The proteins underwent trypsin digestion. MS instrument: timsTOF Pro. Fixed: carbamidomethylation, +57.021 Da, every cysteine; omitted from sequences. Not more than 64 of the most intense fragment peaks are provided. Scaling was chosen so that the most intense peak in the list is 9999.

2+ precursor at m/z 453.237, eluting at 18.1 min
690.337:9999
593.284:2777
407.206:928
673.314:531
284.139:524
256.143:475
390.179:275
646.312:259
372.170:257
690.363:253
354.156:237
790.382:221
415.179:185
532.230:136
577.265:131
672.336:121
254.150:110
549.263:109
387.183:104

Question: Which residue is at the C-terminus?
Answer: Residue: arginine (R).

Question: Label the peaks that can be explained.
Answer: 256.143 is internal-PW-28, 284.139 is internal-PW, 390.179 is y3-17, 407.206 is y3, 415.179 is internal-PWM, 593.284 is y4, 672.336 is y5-18, 673.314 is y5-17, 690.337 is y5

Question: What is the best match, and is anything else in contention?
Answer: SKPWMTR
Confidence in the match: near certain, 99%

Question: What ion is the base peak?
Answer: That's y5 at m/z 690.337, in other words the last 5 residues (PWMTR), charge 1+.